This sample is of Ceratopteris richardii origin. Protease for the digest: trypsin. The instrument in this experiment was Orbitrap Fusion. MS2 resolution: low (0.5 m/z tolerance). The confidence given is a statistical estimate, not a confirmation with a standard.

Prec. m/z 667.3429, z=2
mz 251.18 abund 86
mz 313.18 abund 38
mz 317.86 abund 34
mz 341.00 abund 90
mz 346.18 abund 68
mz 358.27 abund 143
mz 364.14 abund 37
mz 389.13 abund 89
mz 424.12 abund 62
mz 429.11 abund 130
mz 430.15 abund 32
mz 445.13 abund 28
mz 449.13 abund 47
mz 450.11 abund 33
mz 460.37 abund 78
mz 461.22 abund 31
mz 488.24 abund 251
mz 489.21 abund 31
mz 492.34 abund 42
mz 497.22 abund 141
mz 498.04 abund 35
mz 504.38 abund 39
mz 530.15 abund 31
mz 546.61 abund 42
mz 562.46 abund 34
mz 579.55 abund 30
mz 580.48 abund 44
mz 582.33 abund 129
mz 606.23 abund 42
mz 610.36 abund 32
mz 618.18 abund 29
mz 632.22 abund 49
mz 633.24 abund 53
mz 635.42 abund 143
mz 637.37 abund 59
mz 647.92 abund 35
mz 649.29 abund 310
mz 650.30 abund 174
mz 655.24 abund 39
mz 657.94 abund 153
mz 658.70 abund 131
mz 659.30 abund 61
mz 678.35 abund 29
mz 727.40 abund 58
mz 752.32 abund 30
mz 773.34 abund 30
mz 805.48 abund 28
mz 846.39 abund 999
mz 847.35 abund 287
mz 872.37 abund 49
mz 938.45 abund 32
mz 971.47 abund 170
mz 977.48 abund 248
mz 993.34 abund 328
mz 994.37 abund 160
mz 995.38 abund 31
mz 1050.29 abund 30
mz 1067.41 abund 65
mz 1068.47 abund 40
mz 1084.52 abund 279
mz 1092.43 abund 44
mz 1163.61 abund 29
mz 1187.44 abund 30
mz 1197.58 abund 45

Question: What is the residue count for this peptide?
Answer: 13 residues long.

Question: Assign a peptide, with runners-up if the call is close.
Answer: VAAVM[+15.9949]PASSSIER (confidence 0.99)

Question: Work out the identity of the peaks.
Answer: 313.18 [a4] | 341.00 [b4] | 488.24 [b5] | 489.21 [b5 13C] | 497.22 [y9++] | 504.38 [y4] | 582.33 [y11++] | 678.35 [y6] | 846.39 [y8] | 847.35 [y8 13C] | 993.34 [y9] | 994.37 [y9 13C] | 1092.43 [y10] | 1163.61 [y11]

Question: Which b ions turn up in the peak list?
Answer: b4 and b5.